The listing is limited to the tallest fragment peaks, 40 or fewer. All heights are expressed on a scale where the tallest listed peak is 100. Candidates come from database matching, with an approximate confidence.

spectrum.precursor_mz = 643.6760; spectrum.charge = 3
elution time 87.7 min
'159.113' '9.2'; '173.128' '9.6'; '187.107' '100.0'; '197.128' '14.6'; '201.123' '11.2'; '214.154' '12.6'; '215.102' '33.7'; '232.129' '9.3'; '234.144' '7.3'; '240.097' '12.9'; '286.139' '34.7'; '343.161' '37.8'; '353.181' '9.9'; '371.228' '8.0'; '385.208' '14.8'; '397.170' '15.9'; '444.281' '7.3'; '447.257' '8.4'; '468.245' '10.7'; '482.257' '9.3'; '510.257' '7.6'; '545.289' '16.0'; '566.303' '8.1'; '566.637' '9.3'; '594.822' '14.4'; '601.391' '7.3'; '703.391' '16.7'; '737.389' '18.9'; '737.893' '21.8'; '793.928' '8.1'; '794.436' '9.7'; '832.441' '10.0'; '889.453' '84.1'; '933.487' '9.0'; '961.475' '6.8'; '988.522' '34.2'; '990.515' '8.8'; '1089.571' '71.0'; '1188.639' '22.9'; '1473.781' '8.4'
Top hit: DVQIGDIVTVGECRPLSK, confident, 99%
Modifications: none
Intensity explained: 77%
Bonds covered: 11 of 17
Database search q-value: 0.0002
Measured neutral mass: 1928.006 Da
Fragment ions: 234.144 [y2]; 444.281 [y4]; 703.391 [y6]; 832.441 [y7]; 889.453 [y8]; 988.522 [y9]; 1089.571 [y10]; 545.289 [y10++]; 1188.639 [y11]; 594.822 [y11++]; 1473.781 [y14]; 737.389 [y14++]; 793.928 [y15++]; 215.102 [b2]; 343.161 [b3]; 187.107 [a2]; 173.128 [int. VT-CO]; 201.123 [int. VT]; 286.139 [int. IGD]; 385.208 [int. GDIV]; 737.893 [y14++ isotope]; 794.436 [y15++ isotope]

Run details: The biological source of the sample is Rattus norvegicus. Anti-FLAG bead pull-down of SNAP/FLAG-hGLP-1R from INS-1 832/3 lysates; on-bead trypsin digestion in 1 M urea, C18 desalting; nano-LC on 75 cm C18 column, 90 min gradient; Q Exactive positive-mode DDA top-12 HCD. Proteolytic enzyme: trypsin. The peptide ions were fragmented by HCD; the mass spectrometer was Q Exactive.